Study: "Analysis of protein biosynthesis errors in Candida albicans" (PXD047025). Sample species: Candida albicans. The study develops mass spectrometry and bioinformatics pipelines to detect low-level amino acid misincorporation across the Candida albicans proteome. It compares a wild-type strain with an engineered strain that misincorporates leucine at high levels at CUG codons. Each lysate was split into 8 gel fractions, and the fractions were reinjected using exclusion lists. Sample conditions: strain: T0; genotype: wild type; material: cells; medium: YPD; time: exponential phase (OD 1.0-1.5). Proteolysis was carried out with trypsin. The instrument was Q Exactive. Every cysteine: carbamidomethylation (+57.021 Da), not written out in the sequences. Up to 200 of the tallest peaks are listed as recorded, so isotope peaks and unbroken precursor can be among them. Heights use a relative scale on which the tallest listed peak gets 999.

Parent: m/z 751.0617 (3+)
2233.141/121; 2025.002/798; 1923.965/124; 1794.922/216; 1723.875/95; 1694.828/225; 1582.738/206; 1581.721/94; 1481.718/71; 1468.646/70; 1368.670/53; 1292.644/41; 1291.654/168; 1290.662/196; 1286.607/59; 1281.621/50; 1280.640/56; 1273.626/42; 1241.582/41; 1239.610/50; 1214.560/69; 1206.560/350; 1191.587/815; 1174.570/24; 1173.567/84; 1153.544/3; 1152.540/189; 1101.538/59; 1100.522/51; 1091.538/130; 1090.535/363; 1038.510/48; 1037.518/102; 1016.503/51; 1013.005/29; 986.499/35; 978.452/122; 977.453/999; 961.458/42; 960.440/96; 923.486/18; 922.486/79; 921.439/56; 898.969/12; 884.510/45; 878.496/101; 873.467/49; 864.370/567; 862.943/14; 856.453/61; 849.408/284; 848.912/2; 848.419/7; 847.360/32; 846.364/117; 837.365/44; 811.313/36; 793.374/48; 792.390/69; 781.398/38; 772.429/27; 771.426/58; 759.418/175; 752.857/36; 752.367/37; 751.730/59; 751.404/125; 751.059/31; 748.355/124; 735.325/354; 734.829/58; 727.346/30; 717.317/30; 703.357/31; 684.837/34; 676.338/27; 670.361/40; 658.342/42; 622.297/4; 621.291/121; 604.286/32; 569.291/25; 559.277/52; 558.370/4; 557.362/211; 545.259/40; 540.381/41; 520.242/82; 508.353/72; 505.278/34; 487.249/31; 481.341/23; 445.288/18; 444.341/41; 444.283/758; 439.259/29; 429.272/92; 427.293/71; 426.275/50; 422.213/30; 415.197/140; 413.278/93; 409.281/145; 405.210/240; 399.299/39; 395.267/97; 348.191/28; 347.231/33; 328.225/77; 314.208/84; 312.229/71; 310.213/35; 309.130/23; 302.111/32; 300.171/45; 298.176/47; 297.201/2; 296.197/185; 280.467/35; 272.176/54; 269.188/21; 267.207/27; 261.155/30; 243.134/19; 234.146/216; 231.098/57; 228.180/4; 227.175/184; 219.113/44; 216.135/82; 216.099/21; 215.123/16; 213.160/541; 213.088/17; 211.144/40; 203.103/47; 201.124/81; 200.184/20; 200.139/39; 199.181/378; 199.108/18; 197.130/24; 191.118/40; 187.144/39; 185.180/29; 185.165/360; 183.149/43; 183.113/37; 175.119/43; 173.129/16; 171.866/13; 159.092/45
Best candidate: LLTEAKDLSKDDYSDIPLSK, 0.99
Calculated monoisotopic mass: 2250.1631 Da
Bond coverage: 15 of 19
Protein: Small ribosomal subunit protein mS35 (CAALFM_C103280WA, Q5AI30)
Protein positions: 238-257
Species: Candida albicans
Precursor neutral mass: 2250.163 Da
Fragment ions: 2025.00 y18, 444.28 y4, 199.18 a2, 1694.83 b15, 1794.92 y16, 234.15 y2, 557.36 y5, 1152.54 y10, 227.18 b2, 759.42 y7, 1923.97 y17, 1037.52 y9, 1723.88 y15, 216.14 y2-H2O, 922.49 y8, 328.23 b3, 771.43 b7, 1280.64 y11, 426.28 y4-H2O, 298.18 int. PLS, 884.51 b8, 781.40 b14-H2O++, 310.21 b3-H2O, 347.23 y3, 751.06 precursor+++, 439.26 b4-H2O, 1013.01 y18++, 772.43 b7 M+1, 200.18 a2 M+1, 445.29 y4 M+1, 923.49 y8 M+1, 228.18 b2 M+1, 558.37 y5 M+1, 1153.54 y10 M+1
Likely also present: VLVTLIENTDGSNK, 2+, precursor 751.91. Ions: 213.16 b2, 261.16 y2, 312.23 b3, 348.19 y3, 405.21 y4, 413.28 b4, 735.33 y7, 864.37 y8, 977.45 y9, 1090.54 y10, 1191.59 y11, 1290.66 y12